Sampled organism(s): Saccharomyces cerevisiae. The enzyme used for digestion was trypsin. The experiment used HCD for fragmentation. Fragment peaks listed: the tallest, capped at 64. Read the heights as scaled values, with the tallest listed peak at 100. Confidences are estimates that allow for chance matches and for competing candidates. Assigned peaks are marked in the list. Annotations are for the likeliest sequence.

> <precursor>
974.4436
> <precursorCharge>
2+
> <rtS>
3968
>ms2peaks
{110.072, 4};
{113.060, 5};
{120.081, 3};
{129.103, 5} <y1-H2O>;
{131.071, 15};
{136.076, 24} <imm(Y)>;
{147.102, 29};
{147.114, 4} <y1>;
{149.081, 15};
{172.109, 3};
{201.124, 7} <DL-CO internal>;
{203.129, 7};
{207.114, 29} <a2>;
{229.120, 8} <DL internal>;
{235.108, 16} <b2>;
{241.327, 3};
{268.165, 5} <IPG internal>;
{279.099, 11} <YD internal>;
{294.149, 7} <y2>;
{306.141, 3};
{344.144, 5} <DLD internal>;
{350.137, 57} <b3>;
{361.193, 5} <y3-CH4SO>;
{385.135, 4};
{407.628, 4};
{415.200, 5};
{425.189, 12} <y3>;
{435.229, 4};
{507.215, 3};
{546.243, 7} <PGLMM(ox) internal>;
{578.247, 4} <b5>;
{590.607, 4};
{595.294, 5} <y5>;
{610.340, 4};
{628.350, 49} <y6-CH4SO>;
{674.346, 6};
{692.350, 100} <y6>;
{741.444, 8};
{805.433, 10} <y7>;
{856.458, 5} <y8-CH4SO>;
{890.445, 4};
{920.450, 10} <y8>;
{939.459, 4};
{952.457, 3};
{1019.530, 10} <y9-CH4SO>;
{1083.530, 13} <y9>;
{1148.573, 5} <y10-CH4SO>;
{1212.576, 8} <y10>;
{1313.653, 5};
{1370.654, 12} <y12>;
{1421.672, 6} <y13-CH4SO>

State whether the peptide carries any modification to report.
Yes, record oxidation on M16.

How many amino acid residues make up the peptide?
A total of 17 residues.

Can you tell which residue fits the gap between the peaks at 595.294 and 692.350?
The match is proline (P): gap 97.056, residue mass 97.053.

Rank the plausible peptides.
AYDLDGTEYDIPGLMM(ox)K (probable, 95%)

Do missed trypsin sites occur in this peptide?
None.